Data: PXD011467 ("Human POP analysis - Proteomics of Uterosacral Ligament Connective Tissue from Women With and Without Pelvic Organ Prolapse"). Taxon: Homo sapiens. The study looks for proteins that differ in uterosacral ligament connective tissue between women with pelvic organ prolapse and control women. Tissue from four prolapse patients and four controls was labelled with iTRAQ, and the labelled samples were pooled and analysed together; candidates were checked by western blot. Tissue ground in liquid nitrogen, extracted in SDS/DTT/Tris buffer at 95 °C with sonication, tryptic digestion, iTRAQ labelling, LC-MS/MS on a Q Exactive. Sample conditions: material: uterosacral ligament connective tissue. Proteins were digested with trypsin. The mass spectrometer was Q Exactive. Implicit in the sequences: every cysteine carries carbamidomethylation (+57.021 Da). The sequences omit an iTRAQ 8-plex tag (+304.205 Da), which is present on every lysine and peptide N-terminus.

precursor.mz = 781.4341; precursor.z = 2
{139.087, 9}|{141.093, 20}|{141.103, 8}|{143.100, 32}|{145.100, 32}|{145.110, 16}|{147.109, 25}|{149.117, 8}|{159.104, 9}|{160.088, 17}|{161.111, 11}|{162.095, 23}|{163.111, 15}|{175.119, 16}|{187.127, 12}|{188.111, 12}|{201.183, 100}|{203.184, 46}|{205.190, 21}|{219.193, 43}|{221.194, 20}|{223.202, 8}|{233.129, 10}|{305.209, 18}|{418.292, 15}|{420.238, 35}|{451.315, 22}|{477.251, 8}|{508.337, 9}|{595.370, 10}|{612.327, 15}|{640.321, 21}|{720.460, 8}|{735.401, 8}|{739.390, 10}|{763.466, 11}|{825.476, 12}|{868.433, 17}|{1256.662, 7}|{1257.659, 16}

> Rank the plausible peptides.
{"DGYVEVSGK": "99%"}

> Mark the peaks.
whole tag = 305.209, b1+ = 420.238, y1+ = 451.315, y2+ = 508.337, y3+ = 595.370, a3+ = 612.327, b3+ = 640.321, b4+ = 739.390, b5+ = 868.433

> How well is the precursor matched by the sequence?
The computed m/z is 781.4377; the error is therefore -4.6 ppm.

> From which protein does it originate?
Heat shock protein beta-8 (HSPB8, Q9UJY1), residues 116 to 124.

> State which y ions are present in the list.
y1, y2 and y3.

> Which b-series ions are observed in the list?
b1, b3, b4 and b5.